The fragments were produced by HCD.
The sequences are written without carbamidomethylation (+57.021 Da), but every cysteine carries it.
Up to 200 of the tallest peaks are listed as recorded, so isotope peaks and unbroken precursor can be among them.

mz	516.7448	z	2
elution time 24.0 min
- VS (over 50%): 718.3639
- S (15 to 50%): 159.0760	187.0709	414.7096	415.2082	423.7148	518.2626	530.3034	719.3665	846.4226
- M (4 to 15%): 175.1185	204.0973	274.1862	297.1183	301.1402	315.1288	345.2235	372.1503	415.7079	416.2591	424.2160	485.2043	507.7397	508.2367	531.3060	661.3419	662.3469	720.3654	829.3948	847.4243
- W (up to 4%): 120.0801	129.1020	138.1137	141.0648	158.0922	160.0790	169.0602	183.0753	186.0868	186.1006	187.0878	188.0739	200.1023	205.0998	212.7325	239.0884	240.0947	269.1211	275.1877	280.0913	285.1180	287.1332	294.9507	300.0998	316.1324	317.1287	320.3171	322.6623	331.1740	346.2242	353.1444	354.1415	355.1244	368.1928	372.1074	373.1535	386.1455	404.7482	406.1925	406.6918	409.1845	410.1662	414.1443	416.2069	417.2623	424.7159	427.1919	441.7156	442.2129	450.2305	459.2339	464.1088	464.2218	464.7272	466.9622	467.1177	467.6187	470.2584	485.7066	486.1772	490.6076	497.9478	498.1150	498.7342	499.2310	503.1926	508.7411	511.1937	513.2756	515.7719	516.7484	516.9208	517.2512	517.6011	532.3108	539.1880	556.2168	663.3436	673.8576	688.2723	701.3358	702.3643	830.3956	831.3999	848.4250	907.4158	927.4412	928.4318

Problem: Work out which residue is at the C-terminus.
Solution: Arginine, written R.

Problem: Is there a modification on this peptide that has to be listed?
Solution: No, none.

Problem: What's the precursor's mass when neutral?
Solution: The expression (m/z − 1.00728) × 2 evaluates to 1031.475 Da.

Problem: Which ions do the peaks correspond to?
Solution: 175.1185 -> y1 +R; 274.1862 -> y2 +V; 345.2235 -> y3 +A; 416.2591 -> y4 +A; 530.3034 -> y5 +N; 661.3419 -> y6 +M; 331.1740 -> y6++; 718.3639 -> y7 +G; 846.4226 -> y8 +Q; 423.7148 -> y8++; 459.2339 -> y9++ +A; 187.0709 -> b2 +DA; 315.1288 -> b3 +Q; 372.1503 -> b4 +G; 503.1926 -> b5 +M; 688.2723 -> b7 +NA; 158.0922 -> y1-NH3; 513.2756 -> y5-NH3; 322.6623 -> y6-NH3++; 701.3358 -> y7-NH3; 829.3948 -> y8-NH3; 169.0602 -> b2-H2O; 297.1183 -> b3-H2O; 354.1415 -> b4-H2O; 355.1244 -> b4-NH3; 159.0760 -> a2; 287.1332 -> a3; 507.7397 -> precursor-H2O++; 516.7484 -> precursor++; 186.0868 -> internal-QG; 200.1023 -> internal-AQ; 317.1287 -> internal-QGM; 160.0790 -> a2 13C; 187.0878 -> internal-QG 13C; 188.0739 -> b2 13C; 275.1877 -> y2 13C; 316.1324 -> b3 13C; 346.2242 -> y3 13C; 373.1535 -> b4 13C; 417.2623 -> y4 13C; 424.2160 -> y8++ 13C; 424.7159 -> y8++ 13C2; 508.2367 -> precursor-H2O++ 13C; 508.7411 -> precursor-H2O++ 13C2; 517.2512 -> precursor++ 13C; 531.3060 -> y5 13C; 532.3108 -> y5 13C2; 662.3469 -> y6 13C; 719.3665 -> y7 13C; 720.3654 -> y7 13C2; 830.3956 -> y8-NH3 13C; 831.3999 -> y8-NH3 13C2; 847.4243 -> y8 13C; 848.4250 -> y8 13C2

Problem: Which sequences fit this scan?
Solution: DAQGMNAAVR
Conf.: very high, 99%

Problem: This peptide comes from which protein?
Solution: ATP-dependent 6-phosphofructokinase, liver type (PFKL, P17858), residues 26 to 35 (other genes whose proteins hold it: 2).

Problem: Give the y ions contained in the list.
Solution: y1, y2, y3, y4, y5, y6, y7, y8 and y9.

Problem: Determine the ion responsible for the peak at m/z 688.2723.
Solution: The ion b7 gives the peak at m/z 688.2723; it corresponds to the first 7 residues (DAQGMNA), charge 1+.